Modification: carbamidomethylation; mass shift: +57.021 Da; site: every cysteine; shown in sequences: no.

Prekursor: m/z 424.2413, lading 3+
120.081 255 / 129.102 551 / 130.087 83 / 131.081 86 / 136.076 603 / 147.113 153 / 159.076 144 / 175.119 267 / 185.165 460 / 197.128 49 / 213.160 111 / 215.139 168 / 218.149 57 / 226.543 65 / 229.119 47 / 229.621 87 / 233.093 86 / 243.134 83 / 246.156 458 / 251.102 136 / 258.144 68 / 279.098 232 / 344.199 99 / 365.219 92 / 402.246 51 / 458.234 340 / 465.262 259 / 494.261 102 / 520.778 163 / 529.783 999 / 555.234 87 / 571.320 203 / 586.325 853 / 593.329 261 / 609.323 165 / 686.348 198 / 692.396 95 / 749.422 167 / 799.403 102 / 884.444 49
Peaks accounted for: y1 (175.119), a2 (185.165), b2 (213.160), y5^2 (344.199), y3 (402.246), y7^2 (465.262), y8-H2O^2 (520.778), y8^2 (529.783), y9^2 (586.325), y6-NH3 (799.403)
ID: VLEIEREVQR, firm
PTMs: none | Theoretical neutral mass: 1269.7041 Da | Precursor error: -1.6 ppm | Explained intensity: 39% | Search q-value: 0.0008 | From protein: tRNA uridine 5-carboxymethylaminomethyl modification enzyme MnmG (mnmG, H9UET2) | Position in protein: 478-487 | Stretches of unproven order: I4-E5, R6-E7, V8-Q9

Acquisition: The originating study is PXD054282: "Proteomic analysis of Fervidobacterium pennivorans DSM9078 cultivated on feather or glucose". Species: Fervidobacterium pennivorans DSM 9078. Experimental condition: strain: DSM 9078; genome: CP003260. The digesting enzyme was trypsin. The measurements were made on Orbitrap Exploris 480.